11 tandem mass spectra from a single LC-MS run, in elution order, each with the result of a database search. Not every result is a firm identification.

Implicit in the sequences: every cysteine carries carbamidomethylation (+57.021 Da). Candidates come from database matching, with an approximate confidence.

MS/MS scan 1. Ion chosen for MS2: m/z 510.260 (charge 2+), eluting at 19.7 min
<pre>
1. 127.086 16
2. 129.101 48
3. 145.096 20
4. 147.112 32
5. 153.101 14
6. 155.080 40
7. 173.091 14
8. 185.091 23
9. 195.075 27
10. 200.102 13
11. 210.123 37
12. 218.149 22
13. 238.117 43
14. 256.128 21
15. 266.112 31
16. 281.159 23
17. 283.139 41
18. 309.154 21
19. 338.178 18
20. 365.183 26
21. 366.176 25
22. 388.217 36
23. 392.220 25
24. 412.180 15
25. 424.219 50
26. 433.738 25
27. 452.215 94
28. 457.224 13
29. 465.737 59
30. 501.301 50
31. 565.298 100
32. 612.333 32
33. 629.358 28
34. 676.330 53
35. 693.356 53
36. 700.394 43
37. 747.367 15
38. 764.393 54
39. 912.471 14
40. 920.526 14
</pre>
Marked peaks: y(1) +K (147.11), y(2) +A (218.15), y(3) +M[Oxidation] (365.18), y(4) +S (452.22), y(5) +I (565.30), y(6) +Q (693.36), y(7) +A (764.39), y(8)^2 +T[Dehydrated] (424.22), b(2) +AT (173.09), b(3) +T[Dehydrated] (256.13), y(1)-18 (129.10), y(4)-64 (388.22), y(5)-64 (501.30), y(6)-64 (629.36), y(6)-17 (676.33), y(6)-18^2 (338.18), y(7)-64 (700.39), y(7)-17 (747.37), y(8)-64^2 (392.22), y(9)-18^2 (465.74), b(2)-18 (155.08), b(3)-18 (238.12), b(4)-18 (309.15), a(2) (145.10), internal TT[Dehydrated] (185.09), internal AQ (200.10), internal T[Dehydrated]AQ (283.14)
Proposed sequence: ATT[Dehydrated]AQISM[Oxidation]AK
Reliability: good, 85%
Alternative assignments: AT[Dehydrated]TAQISM[Oxidation]AK [speculative, 5%]
These differ only in where the modification sits.

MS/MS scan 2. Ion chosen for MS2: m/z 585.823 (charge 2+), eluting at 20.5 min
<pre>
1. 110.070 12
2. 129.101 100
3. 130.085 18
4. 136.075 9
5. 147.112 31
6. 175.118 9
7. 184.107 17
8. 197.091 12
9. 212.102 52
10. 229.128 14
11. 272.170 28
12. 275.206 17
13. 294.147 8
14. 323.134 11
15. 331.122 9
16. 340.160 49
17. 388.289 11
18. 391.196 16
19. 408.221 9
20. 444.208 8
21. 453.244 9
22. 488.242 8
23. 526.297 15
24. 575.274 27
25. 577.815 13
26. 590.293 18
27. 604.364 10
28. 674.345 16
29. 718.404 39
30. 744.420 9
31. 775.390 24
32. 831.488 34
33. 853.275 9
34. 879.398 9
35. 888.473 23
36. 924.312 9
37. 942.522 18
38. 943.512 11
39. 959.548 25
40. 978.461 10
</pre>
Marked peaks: y(1) +K (147.11), y(2) +K (275.21), y(3) +I (388.29), y(5) +SE (604.36), y(6) +N (718.40), y(7) +I (831.49), y(8) +Q (959.55), b(2) +[Delta:H(2)C(2)]-AN (212.10), b(3) +Q (340.16), b(4) +I (453.24), y(1)-18 (129.10), y(1)-17 (130.09), y(8)-17 (942.52), b(3)-17 (323.13), a(2) (184.11), internal NSE (331.12), internal INSE (444.21)
Proposed sequence: [Delta:H(2)C(2)]-ANQINSEIKK
Reliability: fair, 80%
Alternative assignments: something else [speculative, 20%]

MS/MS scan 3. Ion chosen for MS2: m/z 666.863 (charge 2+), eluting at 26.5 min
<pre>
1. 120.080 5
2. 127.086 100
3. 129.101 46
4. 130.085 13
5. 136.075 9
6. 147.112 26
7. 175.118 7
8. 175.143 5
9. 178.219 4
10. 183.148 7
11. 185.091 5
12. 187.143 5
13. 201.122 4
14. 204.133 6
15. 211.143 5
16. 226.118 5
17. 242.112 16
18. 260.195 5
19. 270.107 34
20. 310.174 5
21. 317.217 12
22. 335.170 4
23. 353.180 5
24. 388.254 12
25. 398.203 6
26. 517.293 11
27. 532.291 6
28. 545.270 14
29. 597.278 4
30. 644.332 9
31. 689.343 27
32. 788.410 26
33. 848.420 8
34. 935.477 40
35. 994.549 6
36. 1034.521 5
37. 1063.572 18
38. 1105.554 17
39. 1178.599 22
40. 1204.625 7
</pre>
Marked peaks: y(1) +R (175.12), y(6) (848.42), y(8) +SV (1034.52), y(9) +A (1105.55), y(10) +V (1204.63), b(2)-17 (211.14)
Proposed sequence: KVASVTW[Oxidation]EQIR
Reliability: speculative, 35%
Alternative assignments: something else [fair, 65%]

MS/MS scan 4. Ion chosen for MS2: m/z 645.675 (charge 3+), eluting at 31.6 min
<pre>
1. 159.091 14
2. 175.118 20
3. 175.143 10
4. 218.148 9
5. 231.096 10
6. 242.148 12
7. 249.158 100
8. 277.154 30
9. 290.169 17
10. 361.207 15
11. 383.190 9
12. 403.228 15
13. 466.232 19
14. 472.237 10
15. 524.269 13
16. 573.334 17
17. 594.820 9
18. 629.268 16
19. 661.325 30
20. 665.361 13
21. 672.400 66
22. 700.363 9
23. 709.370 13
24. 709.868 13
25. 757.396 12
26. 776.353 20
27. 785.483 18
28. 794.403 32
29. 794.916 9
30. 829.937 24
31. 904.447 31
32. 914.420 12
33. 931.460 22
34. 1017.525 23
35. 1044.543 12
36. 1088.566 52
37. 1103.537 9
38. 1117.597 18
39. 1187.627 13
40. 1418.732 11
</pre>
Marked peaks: nothing assigned
Proposed sequence: none found

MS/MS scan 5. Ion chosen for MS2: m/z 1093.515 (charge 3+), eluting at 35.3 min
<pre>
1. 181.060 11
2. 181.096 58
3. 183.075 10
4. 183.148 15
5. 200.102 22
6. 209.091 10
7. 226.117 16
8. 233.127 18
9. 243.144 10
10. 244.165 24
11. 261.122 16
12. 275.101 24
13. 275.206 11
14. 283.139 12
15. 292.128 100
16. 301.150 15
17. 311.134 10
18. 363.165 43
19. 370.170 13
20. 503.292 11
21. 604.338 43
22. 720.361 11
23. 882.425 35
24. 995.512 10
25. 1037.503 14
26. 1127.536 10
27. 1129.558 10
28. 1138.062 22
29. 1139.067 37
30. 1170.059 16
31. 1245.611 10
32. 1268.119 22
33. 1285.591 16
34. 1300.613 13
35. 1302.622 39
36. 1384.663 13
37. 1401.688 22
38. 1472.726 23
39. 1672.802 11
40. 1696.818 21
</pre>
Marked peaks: y(2) +KK (275.21), y(4) +NN (503.29), y(5) +T (604.34), y(7) +YD (882.43), y(8) +I (995.51), y(10) +SY (1245.61), y(11) +G (1302.62), y(12) +V (1401.69), y(13) +A (1472.73), y(15) +SH (1696.82), y(21)^2 (1170.06), b(2) +YQ (292.13), b(3) +A (363.17), y(11)-17 (1285.59), y(12)-17 (1384.66), y(21)-64^2 (1138.06), b(2)-17 (275.10), internal QA (200.10), internal PY-28 (233.13), internal NK (243.14), internal PY (261.12), internal AQT-18 (283.14), internal AQT (301.15)
Proposed sequence: YQAQTSPYPLGM[Oxidation]EVSHAVGSYIYDTNNKK via the M+1 peak
Reliability: good, 85%
Alternative assignments: something else [speculative, 15%]

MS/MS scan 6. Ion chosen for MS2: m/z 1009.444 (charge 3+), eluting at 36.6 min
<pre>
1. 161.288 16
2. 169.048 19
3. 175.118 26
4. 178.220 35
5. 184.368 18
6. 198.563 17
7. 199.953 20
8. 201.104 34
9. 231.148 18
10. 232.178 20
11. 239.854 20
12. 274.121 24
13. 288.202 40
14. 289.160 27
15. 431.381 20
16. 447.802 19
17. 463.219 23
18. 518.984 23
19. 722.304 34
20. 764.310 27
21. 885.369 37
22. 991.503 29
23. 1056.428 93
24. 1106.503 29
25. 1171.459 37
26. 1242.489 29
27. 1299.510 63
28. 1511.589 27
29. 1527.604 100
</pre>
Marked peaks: y(1) +R (175.12), y(3) +GG (289.16), y(6) +CCI (722.30), y(7) +Y (885.37), y(9) +GN (1056.43), y(10) +D (1171.46), y(11) +A (1242.49), y(12) +G (1299.51), y(14) +PM (1527.60), y(14)^2 (764.31), internal LC (274.12), internal GEYI (463.22)
Proposed sequence: YKGEYILCVEGSVPMGADGNYCCIGGR via the M+1 peak
Reliability: good, 90%

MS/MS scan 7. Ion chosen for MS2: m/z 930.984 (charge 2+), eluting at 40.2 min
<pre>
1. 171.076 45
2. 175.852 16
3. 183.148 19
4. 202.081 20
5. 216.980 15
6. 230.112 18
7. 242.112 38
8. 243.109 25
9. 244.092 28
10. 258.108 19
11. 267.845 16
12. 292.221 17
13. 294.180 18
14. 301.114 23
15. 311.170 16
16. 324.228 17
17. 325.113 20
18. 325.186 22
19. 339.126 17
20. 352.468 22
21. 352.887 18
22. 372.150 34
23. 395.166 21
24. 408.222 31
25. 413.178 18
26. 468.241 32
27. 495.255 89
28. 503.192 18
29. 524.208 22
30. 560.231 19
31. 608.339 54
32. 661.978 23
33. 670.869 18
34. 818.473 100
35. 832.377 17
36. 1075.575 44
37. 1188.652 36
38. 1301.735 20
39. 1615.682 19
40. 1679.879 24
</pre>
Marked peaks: y(2) +FK (294.18), y(3) +N (408.22), y(4) +S (495.26), y(5) +L (608.34), y(7) +PI (818.47), y(9) +E[Methyl]N (1075.58), y(10) +I (1188.65), y(11) +I (1301.74), b(7) (560.23), b(2)-18 (171.08), b(3)-18 (242.11), b(6)-18 (413.18), internal SN (202.08), internal TAG (230.11), internal AGGG (243.11), internal GGE (244.09), internal E[Methyl]N (258.11), internal GGGE (301.11), internal PIL (324.23), internal NPI (325.19), internal IE[Methyl]NP (468.24)
Proposed sequence: STAGGGEIIE[Methyl]NPILSNFK
Reliability: tentative, 40%
Alternative assignments: something else [tentative, 60%]

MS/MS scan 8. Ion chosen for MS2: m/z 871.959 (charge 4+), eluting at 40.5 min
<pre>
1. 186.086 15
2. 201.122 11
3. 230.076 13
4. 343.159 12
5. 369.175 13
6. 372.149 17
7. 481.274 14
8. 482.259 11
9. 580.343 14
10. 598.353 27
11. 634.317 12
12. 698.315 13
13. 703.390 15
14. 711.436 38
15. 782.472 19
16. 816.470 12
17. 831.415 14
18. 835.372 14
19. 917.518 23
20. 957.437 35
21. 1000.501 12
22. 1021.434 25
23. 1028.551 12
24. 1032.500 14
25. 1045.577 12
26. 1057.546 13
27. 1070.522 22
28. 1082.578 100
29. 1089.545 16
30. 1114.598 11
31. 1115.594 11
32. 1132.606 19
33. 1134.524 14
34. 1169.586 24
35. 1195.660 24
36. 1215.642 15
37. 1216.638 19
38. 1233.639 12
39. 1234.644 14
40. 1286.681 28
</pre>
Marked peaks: y(5) (698.32), y(6) +H (835.37), y(8) +GE (1021.43), y(9) +L (1134.52), y(18)^2 (1032.50), b(5) (598.35), b(6) +I (711.44), b(7) +A (782.47), b(10) +NAD (1082.58), b(11) +I (1195.66), y(5)-64 (634.32), y(8)-64 (957.44), y(9)-64 (1070.52), y(10)-64 (1169.59), y(18)-64^2 (1000.50), b(4)-18 (481.27), b(4)-17 (482.26), b(5)-18 (580.34), internal AN (186.09), internal TV (201.12), internal ANAD (372.15)
Proposed sequence: [Acetyl]-KLNTVIANADIIITTTGNKDIVLGEHFEQM[Oxidation]K
Reliability: speculative, 35%
Alternative assignments: something else [fair, 65%]

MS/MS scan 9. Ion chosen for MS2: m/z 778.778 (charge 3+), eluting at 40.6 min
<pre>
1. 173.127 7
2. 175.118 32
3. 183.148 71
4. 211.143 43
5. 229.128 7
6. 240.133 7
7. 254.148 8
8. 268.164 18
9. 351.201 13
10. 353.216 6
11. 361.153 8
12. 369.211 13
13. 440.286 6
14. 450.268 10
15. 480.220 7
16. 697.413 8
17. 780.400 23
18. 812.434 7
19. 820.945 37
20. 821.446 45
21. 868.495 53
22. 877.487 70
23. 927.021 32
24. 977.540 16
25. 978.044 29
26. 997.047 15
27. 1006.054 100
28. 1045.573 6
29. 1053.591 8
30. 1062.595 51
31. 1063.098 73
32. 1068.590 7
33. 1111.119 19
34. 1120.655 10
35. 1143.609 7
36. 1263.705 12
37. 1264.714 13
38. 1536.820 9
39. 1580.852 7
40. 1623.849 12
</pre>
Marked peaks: y(1) +R (175.12), y(9) (868.50), y(13)^2 (697.41), y(15)^2 +SC (820.95), y(16)^2 +I (877.49), y(17)^2 +V (927.02), y(18)^2 +T (977.54), y(19)^2 +G (1006.05), y(20)^2 +L (1062.60), y(21)^2 +P (1111.12), b(2) +IP (211.14), y(2)-17 (229.13), y(11)-17 (1120.66), y(12)-17 (1263.71), y(14)-17 (1536.82), y(15)-17 (1623.85), y(15)-17^2 (812.43), y(19)-18^2 (997.05), y(20)-18^2 (1053.59), a(2) (183.15), internal PLG (268.16), internal ISC (361.15), internal PLGT (369.21), y(15)^2+i (821.45), y(18)^2+i (978.04), y(20)^2+i (1063.10), y(12)-17+i (1264.71)
Proposed sequence: IPLGTVISCIE[Methyl]LRPGQGAVIAR
Reliability: tentative, 40%
Alternative assignments: something else [tentative, 60%]

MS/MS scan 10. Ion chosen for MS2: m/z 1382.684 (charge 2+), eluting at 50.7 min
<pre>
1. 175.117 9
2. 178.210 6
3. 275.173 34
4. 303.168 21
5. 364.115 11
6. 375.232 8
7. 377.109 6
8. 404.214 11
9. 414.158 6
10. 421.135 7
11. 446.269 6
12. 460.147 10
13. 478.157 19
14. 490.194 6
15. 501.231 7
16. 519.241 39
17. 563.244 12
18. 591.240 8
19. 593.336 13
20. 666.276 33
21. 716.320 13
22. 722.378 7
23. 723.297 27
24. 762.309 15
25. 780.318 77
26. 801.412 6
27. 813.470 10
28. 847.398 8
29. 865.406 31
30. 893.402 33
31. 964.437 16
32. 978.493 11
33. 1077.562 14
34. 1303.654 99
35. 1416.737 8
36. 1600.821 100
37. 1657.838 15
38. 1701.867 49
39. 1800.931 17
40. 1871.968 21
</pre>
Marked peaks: y(1) +R (175.12), y(3) +SL (375.23), y(4) +A (446.27), y(5) +F (593.34), y(6) +E (722.38), y(8) +QQ (978.49), y(9) +V (1077.56), y(11) +PE (1303.65), y(12) +I (1416.74), y(14) +PS (1600.82), y(15) +T (1701.87), y(16) +V (1800.93), y(17) +A (1871.97), b(2) +[Delta:H(2)C(2)]-YI (303.17), b(3) +T (404.21), b(4) +D (519.24), b(5) +M[Oxidation] (666.28), b(6) +G (723.30), b(7) +G (780.32), b(8) +I (893.40), b(9) +A (964.44), b(4)-18 (501.23), b(7)-64 (716.32), b(7)-18 (762.31), a(2) (275.17), a(8) (865.41), internal TDM[Oxidation] (364.12), internal DM[Oxidation]GG (377.11), internal TDM[Oxidation]G (421.14)
Proposed sequence: [Delta:H(2)C(2)]-YITDM[Oxidation]GGIAVTPSIPEVQQEFASLR
Reliability: good, 90%

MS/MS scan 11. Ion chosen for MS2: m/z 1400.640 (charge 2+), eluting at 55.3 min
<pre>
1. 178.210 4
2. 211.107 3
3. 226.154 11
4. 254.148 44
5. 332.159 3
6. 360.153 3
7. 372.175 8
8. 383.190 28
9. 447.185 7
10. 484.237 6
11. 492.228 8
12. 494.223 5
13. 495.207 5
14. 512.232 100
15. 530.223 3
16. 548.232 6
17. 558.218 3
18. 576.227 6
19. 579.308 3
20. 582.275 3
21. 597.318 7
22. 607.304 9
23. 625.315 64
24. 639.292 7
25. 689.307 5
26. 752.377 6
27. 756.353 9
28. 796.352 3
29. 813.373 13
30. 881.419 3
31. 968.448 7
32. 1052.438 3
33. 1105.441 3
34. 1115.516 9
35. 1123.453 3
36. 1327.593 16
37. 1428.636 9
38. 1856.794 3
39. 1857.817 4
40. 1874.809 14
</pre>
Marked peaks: y(4) (492.23), y(5) +F (639.29), y(6) +L (752.38), y(7) +E (881.42), y(8) +S (968.45), y(9) +F (1115.52), y(11) +PD (1327.59), y(12) +T (1428.64), y(16) (1874.81), b(2) +[Delta:H(2)C(2)]-VQ (254.15), b(3) +E (383.19), b(4) +E (512.23), b(5) +L (625.32), b(6) +M (756.35), b(7) +G (813.37), y(16)-18 (1856.79), b(4)-18 (494.22), b(4)-17 (495.21), b(5)-18 (607.30), b(7)-17 (796.35), a(2) (226.15), a(4) (484.24), a(5) (597.32), internal PSF (332.16), internal PDF (360.15), internal EEL (372.18), internal PSFD (447.19), internal PSFDT (548.23), internal PDFSE (576.23), internal PDFSEL (689.31)
Proposed sequence: [Delta:H(2)C(2)]-VQEELMGIPSFDTPDFSELFSEEK
Reliability: good, 90%

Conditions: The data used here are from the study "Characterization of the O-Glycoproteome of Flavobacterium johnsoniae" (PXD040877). The origin of the sample is Flavobacterium johnsoniae UW101. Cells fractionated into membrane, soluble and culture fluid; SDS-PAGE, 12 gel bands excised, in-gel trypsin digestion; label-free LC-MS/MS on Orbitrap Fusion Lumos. Recorded for this sample: strain: UW101; material: soluble fraction; extract: SDS-PAGE gel bands, trypsin digest. Proteolysis was carried out with trypsin. Tandem mass spectra were obtained on Orbitrap Fusion Lumos.